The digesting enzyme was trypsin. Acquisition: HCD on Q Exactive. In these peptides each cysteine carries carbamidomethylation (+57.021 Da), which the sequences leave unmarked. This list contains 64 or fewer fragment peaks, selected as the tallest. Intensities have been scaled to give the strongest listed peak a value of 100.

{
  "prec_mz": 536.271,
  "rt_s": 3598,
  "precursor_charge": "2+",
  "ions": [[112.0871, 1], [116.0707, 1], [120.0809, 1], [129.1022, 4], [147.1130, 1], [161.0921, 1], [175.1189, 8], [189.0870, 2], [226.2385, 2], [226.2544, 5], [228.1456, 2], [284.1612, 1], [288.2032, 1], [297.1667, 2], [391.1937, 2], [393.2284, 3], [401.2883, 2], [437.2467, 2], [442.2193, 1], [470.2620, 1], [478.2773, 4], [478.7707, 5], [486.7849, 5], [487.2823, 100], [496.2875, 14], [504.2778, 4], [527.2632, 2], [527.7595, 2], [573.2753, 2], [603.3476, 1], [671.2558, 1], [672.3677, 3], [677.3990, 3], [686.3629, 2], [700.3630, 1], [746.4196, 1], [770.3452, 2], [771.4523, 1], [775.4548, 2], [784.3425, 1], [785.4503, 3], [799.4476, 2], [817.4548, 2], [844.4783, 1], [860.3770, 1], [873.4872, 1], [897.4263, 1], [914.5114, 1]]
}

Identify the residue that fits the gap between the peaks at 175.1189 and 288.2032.
A gap of 113.0843 fits leucine or isoleucine (L/I), residue mass 113.0841.

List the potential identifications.
1. RAS[Phospho]FELLR - 99%

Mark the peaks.
175.12 → y1
288.20 → y2
401.29 → y3
677.40 → y5
228.15 → b2
671.26 → b5
784.34 → b6
897.43 → b7
746.42 → y6-H3PO4
817.45 → y7-H3PO4
297.17 → b3-H3PO4
573.28 → b5-H3PO4
686.36 → b6-H3PO4
799.45 → b7-H3PO4
487.28 → parent-H3PO4++
527.26 → parent-H2O++
527.76 → parent-NH3++
112.09 → imm. R-NH3
120.08 → imm. F